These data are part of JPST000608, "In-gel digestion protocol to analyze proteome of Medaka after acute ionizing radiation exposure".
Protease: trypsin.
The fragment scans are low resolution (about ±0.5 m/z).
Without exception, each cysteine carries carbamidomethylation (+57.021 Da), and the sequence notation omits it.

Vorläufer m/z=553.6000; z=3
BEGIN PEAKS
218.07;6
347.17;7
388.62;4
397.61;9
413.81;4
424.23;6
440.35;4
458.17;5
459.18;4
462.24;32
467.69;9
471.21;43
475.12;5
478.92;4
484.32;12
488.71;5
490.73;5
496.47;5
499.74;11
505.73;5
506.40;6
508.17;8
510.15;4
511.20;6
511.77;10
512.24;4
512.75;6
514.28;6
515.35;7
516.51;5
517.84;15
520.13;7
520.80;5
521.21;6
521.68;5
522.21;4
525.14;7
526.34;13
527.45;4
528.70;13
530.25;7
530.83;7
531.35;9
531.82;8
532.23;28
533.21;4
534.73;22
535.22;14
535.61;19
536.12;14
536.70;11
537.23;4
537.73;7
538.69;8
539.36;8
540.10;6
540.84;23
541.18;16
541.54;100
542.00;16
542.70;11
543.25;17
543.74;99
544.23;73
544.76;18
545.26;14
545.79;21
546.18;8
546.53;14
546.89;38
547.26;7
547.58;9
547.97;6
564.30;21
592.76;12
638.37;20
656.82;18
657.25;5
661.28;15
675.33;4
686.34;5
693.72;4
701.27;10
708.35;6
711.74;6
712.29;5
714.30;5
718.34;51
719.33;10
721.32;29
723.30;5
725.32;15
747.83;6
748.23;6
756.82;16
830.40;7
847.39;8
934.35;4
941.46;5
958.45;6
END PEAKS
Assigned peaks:
218.07  y2
347.17  y3
424.23  y8^2
462.24  b9-18^2
467.69  y9^2
471.21  b9^2
499.74  b10^2
514.28  y5-18
532.23  y5
533.21  y5 13C
564.30  b11^2
592.76  b12^2
638.37  b6
656.82  b13^2
661.28  y6
701.27  y7-17
718.34  y7
719.33  y7 13C
721.32  b14^2
725.32  b7
756.82  b15^2 or y15-18^2
847.39  y8
934.35  y9
941.46  b9
Possible sequences:
1) KDPPTVSSEGEGQEAK (99%)
Modifications: none | Chemical formula: C68H111N19O29 | Calculated monoisotopic mass: 1657.7795 Da | Intensity explained: 30% | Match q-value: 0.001 | Residues whose order the peaks leave open: K1-V6, A15-K16